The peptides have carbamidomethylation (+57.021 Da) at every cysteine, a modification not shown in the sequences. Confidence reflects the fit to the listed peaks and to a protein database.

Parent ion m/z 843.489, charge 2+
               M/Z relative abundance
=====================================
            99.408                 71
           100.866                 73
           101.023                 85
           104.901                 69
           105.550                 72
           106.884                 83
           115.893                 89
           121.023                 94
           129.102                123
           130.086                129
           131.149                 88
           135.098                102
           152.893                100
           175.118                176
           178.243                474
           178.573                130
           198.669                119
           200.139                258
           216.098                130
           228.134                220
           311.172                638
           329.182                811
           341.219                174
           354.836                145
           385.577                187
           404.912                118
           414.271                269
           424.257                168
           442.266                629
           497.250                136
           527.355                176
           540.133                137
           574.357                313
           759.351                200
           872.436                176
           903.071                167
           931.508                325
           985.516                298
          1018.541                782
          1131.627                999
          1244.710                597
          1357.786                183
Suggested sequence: LTNLLLSDIEGKEIK
Assignment confidence: highly likely
Chemical formula: C75H132N18O25 | Calculated monoisotopic mass: 1684.9611 Da | Explained intensity: 65% | Cleavages seen: 6 of 14 | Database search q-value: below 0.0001 | Neutral mass: 1684.963 Da
Interpreted peaks: 574.357 [y_5], 931.508 [y_8], 1018.541 [y_9], 1131.627 [y_10], 1244.710 [y_11], 1357.786 [y_12], 329.182 [b_3], 442.266 [b_4], 129.102 [y_1-H2O], 130.086 [y_1-NH3], 311.172 [b_3-H2O], 424.257 [b_4-H2O], 414.271 [a_4], 200.139 [int(NL-CO)], 216.098 [int(TN)], 228.134 [int(NL)], 341.219 [int(NLL)]

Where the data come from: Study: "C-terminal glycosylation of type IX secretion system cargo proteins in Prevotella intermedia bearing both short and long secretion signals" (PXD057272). The origin of the sample is Prevotella intermedia ATCC 25611 = DSM 20706. Sample details: strain: ATCC 25611; medium: brain-heart infusion and tryptic soy broth with hemin, vitamin K and cysteine; time: 24 h growth. Proteins were cut into peptides with trypsin. The instrument was Orbitrap Fusion Lumos.